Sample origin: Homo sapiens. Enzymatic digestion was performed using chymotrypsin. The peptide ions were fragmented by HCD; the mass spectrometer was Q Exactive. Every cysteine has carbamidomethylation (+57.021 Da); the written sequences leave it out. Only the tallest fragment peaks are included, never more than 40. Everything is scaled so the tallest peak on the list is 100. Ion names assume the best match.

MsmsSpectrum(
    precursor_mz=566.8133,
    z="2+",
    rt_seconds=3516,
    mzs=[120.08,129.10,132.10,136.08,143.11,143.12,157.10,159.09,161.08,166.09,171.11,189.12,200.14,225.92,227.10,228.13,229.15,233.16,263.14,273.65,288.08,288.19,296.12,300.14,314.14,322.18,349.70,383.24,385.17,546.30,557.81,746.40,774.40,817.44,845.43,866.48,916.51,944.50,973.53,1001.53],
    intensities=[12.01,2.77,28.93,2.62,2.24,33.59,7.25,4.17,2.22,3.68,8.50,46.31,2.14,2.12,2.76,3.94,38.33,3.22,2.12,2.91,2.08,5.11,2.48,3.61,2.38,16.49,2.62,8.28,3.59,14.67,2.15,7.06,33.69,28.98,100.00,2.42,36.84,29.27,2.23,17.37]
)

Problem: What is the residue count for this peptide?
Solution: A total of 10 residues.

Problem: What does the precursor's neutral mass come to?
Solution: It is 1131.612 Da, since (m/z − 1.00728) × 2 gives that value.

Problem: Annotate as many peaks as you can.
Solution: 129.10 [internal-VG-CO]; 132.10 [y1]; 136.08 [immonium Y]; 157.10 [internal-VG]; 171.11 [y2-H2O]; 189.12 [y2]; 228.13 [internal-AVG]; 288.19 [y3]; 300.14 [internal-PMA]; 322.18 [b5^2]; 383.24 [b3]; 546.30 [b4]; 557.81 [precursor-H2O^2]; 746.40 [a6]; 774.40 [b6]; 817.44 [a7]; 845.43 [b7]; 916.51 [a8]; 944.50 [b8]; 973.53 [a9]; 1001.53 [b9]

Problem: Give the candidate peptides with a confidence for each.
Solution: [Acetyl]-ALRYPMAVGL, 99%

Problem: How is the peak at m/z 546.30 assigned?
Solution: For m/z 546.30, the assignment is b4: the first 4 residues (ALRY), charge 1+.

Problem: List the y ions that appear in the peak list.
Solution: y1, y2 and y3.

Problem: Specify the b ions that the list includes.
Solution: b3, b4, b5, b6, b7, b8 and b9.